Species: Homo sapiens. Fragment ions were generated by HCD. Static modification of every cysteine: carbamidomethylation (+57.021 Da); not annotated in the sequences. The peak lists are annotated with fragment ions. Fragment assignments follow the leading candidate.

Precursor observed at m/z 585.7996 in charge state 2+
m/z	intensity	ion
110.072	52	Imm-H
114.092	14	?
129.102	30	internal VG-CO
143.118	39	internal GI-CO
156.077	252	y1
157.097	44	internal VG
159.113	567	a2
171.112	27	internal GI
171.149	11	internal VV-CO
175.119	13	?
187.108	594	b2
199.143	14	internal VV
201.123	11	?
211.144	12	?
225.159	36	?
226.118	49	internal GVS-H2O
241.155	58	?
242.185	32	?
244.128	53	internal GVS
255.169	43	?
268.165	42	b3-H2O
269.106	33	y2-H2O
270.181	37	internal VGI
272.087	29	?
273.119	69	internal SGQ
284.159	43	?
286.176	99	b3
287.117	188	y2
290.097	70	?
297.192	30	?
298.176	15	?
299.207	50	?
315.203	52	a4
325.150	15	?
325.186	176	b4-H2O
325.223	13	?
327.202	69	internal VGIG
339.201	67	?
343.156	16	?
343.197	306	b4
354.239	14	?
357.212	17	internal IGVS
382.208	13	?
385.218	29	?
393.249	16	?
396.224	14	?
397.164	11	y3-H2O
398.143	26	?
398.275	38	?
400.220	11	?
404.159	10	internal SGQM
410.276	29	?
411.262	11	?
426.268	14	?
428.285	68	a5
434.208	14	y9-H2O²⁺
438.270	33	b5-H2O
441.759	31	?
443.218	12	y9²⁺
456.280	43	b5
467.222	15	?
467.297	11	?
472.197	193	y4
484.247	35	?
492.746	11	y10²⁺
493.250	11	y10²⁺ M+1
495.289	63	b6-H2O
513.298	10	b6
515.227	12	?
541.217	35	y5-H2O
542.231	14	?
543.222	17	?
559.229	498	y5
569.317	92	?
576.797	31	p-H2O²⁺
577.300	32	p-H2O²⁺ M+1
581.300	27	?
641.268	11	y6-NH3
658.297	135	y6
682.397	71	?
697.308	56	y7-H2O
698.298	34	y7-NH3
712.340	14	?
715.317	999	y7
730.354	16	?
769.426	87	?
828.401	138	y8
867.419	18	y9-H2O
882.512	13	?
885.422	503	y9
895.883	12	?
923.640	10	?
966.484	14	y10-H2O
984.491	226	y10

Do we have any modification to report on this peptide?
Negative.

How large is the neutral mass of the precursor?
1169.585 Da, which is the difference m/z − 1.00728 multiplied by 2.

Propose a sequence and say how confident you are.
1. SVVGIGVSGQMH [secure, 99%]

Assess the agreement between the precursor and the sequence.
m/z (calc) = 585.8004; error = -1.4 ppm.

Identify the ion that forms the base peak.
m/z 715.317, ion y7, the last 7 residues (GVSGQMH), charge 1+.

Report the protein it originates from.
Sedoheptulokinase (SHPK, Q9UHJ6), residues 83 to 94.

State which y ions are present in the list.
y1, y2, y4, y5, y6, y7, y8, y9 and y10.